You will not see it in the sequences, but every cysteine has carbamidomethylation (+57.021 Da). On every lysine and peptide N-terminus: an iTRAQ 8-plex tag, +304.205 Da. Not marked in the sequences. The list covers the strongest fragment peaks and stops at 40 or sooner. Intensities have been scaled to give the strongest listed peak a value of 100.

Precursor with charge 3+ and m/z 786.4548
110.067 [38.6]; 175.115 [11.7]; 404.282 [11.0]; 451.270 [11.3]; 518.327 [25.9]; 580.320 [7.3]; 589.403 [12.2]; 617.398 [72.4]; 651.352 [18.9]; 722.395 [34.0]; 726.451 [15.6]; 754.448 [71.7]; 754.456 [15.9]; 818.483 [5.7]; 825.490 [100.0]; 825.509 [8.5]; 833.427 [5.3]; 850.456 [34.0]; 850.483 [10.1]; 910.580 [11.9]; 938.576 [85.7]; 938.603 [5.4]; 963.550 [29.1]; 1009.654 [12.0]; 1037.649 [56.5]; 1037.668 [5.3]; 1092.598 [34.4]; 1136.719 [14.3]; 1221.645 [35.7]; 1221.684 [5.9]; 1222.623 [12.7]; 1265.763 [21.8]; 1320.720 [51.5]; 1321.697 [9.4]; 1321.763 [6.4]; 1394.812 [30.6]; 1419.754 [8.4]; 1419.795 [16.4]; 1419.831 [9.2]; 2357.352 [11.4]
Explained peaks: 451.270: y3 +YLR; 580.320: y4 +E; 651.352: y5 +A; 722.395: y6 +A; 850.456: y7 +Q; 963.550: y8 +L; 1092.598: y9 +E; 1221.645: y10 +E; 1419.754: y12 +VV; 404.282: b1 +V; 518.327: b2 +N; 617.398: b3 +V; 754.448: b4 +H; 825.490: b5 +A; 938.576: b6 +L; 1037.649: b7 +V; 1136.719: b8 +V; 1265.763: b9 +E; 1394.812: b10 +E; 818.483: b12 2+ +LQ; 833.427: y7-NH3; 589.403: a3; 910.580: a6; 1009.654: a7
Call: VNVHALVVEELQAAEYLR
Confidence: near certain
Modifications: only the fixed ones | Chemical formula: C99[13C]7H173N28[15N]O31 | Calculated mass: 2356.3057 Da | Mass error: +15.6 ppm | Cleavages seen: 15 of 17 | Precursor neutral mass: 2356.343 Da | Order not shown by the fragments: Y16-R18

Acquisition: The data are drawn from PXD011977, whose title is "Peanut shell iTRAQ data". The biological material was derived from Arachis hypogaea. Sample conditions: run type: fraction series; material: shell; extract: high-pH reversed-phase peptide fraction; itraq channels: mixed treatment conditions. The protease here was trypsin. These spectra were measured on TripleTOF 5600.